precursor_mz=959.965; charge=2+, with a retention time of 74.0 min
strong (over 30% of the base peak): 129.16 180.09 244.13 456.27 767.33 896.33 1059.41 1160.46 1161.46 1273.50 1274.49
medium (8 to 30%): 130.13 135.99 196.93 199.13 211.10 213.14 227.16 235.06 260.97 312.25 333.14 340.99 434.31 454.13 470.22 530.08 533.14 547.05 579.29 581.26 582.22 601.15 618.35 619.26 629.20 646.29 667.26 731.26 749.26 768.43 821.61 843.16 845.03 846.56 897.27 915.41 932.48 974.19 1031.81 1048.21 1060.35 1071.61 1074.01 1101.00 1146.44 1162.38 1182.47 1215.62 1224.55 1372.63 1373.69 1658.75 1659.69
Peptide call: LM[Oxidation]DGNVITYESTFVSAR (almost certain, 99%)
Modifications: oxidation on M2; Formula: C83H131N21O29S; Calculated monoisotopic mass: 1917.9142 Da; Intensity explained: 52%; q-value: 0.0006; From protein: Zona pellucida sperm-binding protein 4 (zp4.L, Q05AT7); Precursor neutral mass: 1917.915 Da
Peak annotations:
| m/z | ion |
|---|---|
| 333.14 | y3 |
| 579.29 | y5 |
| 767.33 | y7 |
| 896.33 | y8 |
| 1059.41 | y9 |
| 1160.46 | y10 |
| 1273.50 | y11 |
| 1372.63 | y12 |
| 1658.75 | y15 |
| 260.97 | b2 |
| 547.05 | b5 |
| 646.29 | b6 |
| 749.26 | y7-H2O |
| 530.08 | b5-NH3 |
| 629.20 | b6-NH3 |
| 731.26 | a7 |
| 135.99 | immonium Y |
| 768.43 | y7 M+1 |
| 897.27 | y8 M+1 |
| 1060.35 | y9 M+1 |
| 1161.46 | y10 M+1 |
| 1274.49 | y11 M+1 |
| 1373.69 | y12 M+1 |
| 1659.69 | y15 M+1 |

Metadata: Sampled organism(s): Xenopus laevis. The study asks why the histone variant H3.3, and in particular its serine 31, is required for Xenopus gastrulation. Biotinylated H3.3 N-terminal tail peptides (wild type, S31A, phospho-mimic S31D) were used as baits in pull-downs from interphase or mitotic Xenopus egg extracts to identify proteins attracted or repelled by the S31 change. Enzyme used for proteolysis: trypsin. Fragmentation was carried out by HCD, with Orbitrap Fusion as the instrument. Fragment masses are of low resolution, good to about 0.5 m/z.